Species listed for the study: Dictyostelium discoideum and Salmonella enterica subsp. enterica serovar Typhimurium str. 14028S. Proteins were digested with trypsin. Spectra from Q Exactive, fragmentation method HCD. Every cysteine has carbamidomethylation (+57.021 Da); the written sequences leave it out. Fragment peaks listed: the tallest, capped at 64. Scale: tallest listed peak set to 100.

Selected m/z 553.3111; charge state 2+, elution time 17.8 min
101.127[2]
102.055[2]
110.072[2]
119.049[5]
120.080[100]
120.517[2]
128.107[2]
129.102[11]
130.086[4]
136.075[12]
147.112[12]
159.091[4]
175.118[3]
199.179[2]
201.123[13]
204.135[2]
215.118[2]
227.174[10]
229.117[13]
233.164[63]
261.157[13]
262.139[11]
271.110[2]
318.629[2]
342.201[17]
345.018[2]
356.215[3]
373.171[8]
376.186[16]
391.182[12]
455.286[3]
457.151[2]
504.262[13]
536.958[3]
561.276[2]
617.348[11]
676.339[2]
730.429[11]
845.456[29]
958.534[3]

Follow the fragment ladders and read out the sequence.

The precursor at m/z 553.3111 with charge 2+ has a neutral mass of 1104.608 Da.

y ladder as read from the C-terminus, with water plus a proton (19.018) as the base:
y1 147.112: +128.094 = K
y2 262.139: +115.027 = D
y3 391.182: +129.043 = E
y4 504.262: +113.080 = L/I
y5 617.348: +113.086 = L/I
y6 730.429: +113.081 = L/I
y7 845.456: +115.027 = D
y8 958.534: +113.078 = L/I
Beyond the last y ion, up to the whole peptide (MH+): 147.08 = F

b series, read from the N-terminus, starting from a proton (1.007):
b2 261.157: +260.150 = tentatively F + L/I, order unknown
b3 376.186: +115.029 = D

The assignment is FLDILIEDK, and calculation gives its mass as 1104.607 Da. The mass differences alone cannot distinguish L from I.

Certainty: firm
Peak labels: y1 147.112, y2 262.139, y3 391.182, y4 504.262, y5 617.348, y6 730.429, y7 845.456, y8 958.534, b2 261.157, b3 376.186, y1-H2O 129.102, y1-NH3 130.086, y3-H2O 373.171, a2 233.164, internal-IL-CO 199.179, internal-LD-CO 201.123, internal-IL 227.174, internal-LD 229.117, internal-LDI 342.201, internal-LIE 356.215, internal-LDIL 455.286, Imm-E 102.055, Imm-F 120.080